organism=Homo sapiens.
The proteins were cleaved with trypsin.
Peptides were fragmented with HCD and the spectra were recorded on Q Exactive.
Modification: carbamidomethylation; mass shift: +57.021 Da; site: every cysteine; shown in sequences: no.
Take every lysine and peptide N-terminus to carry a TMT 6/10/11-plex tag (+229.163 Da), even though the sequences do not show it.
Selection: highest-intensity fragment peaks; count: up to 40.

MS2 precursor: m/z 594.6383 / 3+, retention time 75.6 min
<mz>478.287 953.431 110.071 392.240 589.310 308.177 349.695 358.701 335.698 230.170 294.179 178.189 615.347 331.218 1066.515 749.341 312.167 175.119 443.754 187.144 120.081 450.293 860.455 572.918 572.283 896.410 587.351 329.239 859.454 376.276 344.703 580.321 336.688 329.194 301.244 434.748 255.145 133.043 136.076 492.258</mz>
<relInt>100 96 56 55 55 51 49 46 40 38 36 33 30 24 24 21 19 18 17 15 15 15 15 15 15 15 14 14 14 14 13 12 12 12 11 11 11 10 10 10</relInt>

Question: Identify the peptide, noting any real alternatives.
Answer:
  TFHTIGFCPYGPR [99%]

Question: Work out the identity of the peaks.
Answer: 110.071: H immonium; 120.081: F immonium; 133.043: C(cam) immonium; 136.076: Y immonium; 175.119: y1+; 230.170: whole tag; 255.145: y2-NH3+; 308.177: b3++; 312.167: y3-NH3+; 329.194: y3+; 331.218: b1+; 349.695: b4-H2O++; 358.701: b4++; 434.748: b6-H2O++; 443.754: b6++; 450.293: a2+; 478.287: b2+; 492.258: y4+; 572.283: y5-NH3+; 587.351: a3+; 589.310: y5+; 615.347: b3+; 749.341: y6+; 896.410: y7+; 953.431: y8+; 1066.515: y9+

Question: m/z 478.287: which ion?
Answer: At m/z 478.287 the ion is b2+, which denotes the first 2 residues (TF), charge 1+.